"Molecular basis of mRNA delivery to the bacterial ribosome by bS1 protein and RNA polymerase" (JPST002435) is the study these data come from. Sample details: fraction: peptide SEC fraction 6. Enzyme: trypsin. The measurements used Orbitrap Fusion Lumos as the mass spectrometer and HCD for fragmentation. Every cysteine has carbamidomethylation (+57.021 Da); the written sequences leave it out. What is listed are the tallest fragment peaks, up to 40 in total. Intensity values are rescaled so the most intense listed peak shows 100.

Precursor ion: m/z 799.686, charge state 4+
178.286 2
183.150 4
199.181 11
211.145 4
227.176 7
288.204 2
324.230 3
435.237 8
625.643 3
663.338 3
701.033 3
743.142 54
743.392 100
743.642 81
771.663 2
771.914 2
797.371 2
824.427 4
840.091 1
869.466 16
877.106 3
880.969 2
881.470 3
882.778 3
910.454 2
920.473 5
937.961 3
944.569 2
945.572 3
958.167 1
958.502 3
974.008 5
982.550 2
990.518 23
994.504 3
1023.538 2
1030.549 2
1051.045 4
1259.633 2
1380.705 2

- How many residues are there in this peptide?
  The peptide is 26 residues long.

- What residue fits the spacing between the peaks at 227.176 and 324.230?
  The separation is 97.054, consistent with proline (P) at residue mass 97.053.

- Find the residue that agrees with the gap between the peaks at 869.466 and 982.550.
  It works out to 113.084, which fits leucine or isoleucine (L/I) (residue mass 113.084).

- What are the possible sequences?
  LLPLLQDDDIIWIHDYHLLPFAHELR
Est. probability: 99%
Not ruled out: none in contention

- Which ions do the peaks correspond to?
  743.392 → y24^4 iso1
743.642 → y24^4 iso2
743.142 → y24^4
990.518 → y24^3
869.466 → y7
199.181 → a2
435.237 → y7^2
227.176 → b2
974.008 → y15^2
920.473 → y22^3
1051.045 → b17^2
824.427 → y13^2
882.778 → y21^3
701.033 → b17^3
958.502 → y23^3 iso1
324.230 → b3
881.470 → b22^3
982.550 → y8
1259.633 → y20^2
880.969 → y14^2
1023.538 → b9
1030.549 → y16^2
288.204 → y2
840.091 → y20^3
958.167 → y23^3